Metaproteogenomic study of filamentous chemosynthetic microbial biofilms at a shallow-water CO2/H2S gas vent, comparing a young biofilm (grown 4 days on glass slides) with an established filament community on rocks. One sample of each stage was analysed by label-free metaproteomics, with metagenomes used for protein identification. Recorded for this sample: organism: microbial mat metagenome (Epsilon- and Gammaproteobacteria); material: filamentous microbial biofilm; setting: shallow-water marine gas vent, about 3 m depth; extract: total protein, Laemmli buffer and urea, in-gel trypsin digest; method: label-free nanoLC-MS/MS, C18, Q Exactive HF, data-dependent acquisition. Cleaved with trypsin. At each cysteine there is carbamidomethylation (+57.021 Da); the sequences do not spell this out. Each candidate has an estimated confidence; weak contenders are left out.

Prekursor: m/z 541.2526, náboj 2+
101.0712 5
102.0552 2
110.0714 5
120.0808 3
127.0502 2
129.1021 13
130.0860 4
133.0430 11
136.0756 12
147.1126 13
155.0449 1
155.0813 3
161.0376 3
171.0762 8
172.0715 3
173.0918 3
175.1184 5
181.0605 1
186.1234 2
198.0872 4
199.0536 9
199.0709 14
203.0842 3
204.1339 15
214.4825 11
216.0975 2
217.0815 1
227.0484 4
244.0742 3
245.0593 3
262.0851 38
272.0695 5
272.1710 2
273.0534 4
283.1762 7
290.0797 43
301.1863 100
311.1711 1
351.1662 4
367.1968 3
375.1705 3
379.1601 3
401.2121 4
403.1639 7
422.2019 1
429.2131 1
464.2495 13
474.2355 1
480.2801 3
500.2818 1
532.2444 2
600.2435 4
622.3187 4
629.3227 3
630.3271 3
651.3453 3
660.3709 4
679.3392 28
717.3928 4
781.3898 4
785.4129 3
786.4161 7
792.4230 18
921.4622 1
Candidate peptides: {"CEIGSAYPGK": "99%"}
PTMs: only the fixed ones | Chemical formula: C46H72N12O16S | Share of listed intensity explained: 71% | Bonds covered: 8 of 9 | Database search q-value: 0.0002 | Measured neutral mass: 1080.491 Da | Residues the ladder does not order: S5-A6
Fragment annotation:
* 102.0552 = imm E
* 129.1021 = y1-H2O+
* 130.0860 = y1-NH3+
* 133.0430 = a1+
* 136.0756 = imm Y
* 147.1126 = y1+
* 155.0813 = internal PG
* 186.1234 = y2-H2O+
* 198.0872 = internal GSA-H2O
* 204.1339 = y2+
* 216.0975 = internal GSA
* 262.0851 = a2+
* 272.0695 = b2-H2O+
* 283.1762 = y3-H2O+
* 290.0797 = b2+
* 301.1863 = y3+
* 375.1705 = a3+
* 379.1601 = internal GSAY
* 403.1639 = b3+
* 464.2495 = y4+
* 532.2444 = p-H2O++
* 600.2435 = b6-H2O+
* 622.3187 = y6+
* 679.3392 = y7+
* 792.4230 = y8+
* 921.4622 = y9+